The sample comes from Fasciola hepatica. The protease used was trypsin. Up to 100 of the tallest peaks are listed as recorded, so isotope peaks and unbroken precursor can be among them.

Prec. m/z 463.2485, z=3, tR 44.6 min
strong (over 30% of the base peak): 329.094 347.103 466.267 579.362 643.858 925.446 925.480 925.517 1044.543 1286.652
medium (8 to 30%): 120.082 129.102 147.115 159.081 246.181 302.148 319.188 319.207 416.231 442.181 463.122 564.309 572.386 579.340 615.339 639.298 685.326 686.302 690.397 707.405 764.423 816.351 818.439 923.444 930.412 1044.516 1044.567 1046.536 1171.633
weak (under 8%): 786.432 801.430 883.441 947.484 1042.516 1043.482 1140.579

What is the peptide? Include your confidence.
TGGKPEDMNLVVK
Assignment confidence: 0.99
Runners-up: n/a

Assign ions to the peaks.
129.102,y1-H2O
147.115,y1
246.181,y2
572.386,y5
615.339,y11^2
685.326,b7
801.430,y7-NH3
816.351,b8
818.439,y7
930.412,b9
947.484,y8
1043.482,b10
1044.543,y9
1286.652,y12

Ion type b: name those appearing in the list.
b7, b8, b9 and b10.

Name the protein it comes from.
Tegument-associated antigen (D915_001370, A0A4E0RM69), residues 144 to 156 (other genes whose proteins hold it: 1).

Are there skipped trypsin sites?
The peptide contains none.